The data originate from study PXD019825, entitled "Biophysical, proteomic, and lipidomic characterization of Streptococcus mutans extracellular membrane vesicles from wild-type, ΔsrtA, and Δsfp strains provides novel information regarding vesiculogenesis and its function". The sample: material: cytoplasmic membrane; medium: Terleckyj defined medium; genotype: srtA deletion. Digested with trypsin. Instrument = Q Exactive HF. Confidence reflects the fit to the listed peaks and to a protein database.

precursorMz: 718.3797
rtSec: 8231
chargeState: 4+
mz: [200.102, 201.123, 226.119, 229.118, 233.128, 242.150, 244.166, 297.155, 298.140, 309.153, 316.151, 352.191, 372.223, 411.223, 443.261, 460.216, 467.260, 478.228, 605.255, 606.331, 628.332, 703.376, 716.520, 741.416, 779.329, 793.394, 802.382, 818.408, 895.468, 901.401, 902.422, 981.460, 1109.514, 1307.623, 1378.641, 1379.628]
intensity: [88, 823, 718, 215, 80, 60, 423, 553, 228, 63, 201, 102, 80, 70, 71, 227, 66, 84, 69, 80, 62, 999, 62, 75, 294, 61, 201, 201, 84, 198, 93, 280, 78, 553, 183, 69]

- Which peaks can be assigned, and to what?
  244.17 (y2) | 372.22 (y3) | 443.26 (y4) | 606.33 (y5) | 703.38 (y6) | 352.19 (y6^2) | 818.41 (y7) | 981.46 (y8) | 1109.51 (y9) | 1307.62 (y11) | 1378.64 (y12) | 802.38 (y14^2) | 229.12 (b2) | 316.15 (b3) | 628.33 (b6) | 741.42 (b7) | 793.39 (y14-H2O^2) | 298.14 (b3-H2O) | 411.22 (b4-H2O) | 201.12 (a2) | 200.10 (int AQ) | 226.12 (int PQ) | 242.15 (int QL) | 297.16 (int PQA) | 460.22 (int PYAQ) | 605.26 (int PTQYD)

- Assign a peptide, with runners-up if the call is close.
  DLSIAQLATLAGIPQAPTQYDPYAQPK
Estimated confidence: 99%

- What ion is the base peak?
  The m/z 703.376 peak is y6, meaning the last 6 residues (PYAQPK), charge 1+.

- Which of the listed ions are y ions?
  y2, y3, y4, y5, y6, y7, y8, y9, y11, y12 and y14.